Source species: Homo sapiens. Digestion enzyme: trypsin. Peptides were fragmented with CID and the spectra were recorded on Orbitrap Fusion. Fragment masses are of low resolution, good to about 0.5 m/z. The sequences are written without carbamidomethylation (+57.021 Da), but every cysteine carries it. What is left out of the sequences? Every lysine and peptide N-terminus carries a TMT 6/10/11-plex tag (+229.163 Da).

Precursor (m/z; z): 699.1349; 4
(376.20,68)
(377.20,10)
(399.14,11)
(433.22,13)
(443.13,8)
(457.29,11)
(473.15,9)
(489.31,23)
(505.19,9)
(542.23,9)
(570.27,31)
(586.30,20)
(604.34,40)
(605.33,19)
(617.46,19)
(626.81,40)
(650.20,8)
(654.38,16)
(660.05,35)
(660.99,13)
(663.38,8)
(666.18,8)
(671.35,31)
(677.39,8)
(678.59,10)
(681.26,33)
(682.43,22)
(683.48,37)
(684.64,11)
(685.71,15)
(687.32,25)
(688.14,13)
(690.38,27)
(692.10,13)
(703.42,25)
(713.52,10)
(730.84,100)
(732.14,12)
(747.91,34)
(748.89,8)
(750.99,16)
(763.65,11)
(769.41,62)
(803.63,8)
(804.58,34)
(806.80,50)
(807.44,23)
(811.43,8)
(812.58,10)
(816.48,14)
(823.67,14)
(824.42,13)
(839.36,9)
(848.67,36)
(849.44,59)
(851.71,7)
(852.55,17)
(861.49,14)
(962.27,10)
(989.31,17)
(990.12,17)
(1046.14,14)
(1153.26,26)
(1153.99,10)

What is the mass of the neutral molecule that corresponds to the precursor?
In daltons, 2792.510, from (m/z − 1.00728) × 4.

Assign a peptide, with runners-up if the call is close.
{"NGGHETDAQILELNQQLVDLK": "very high, 99%"}

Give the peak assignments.
376.20 y1
377.20 y1 isotope
489.31 y2
570.27 b9 2+
586.30 y3-H2O
604.34 y3
605.33 y3 isotope
626.81 b10 2+
683.48 b11 2+
703.42 y4
747.91 b12 2+
804.58 b13 2+
807.44 b6-H2O
816.48 y5
852.55 b14-H2O 2+
861.49 b14 2+
989.31 b16 2+
1046.14 b17 2+
1153.26 b19 2+

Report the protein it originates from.
Microtubule-associated protein RP/EB family member 3 (MAPRE3, Q9UPY8), residues 193 to 213.

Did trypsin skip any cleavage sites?
There are none.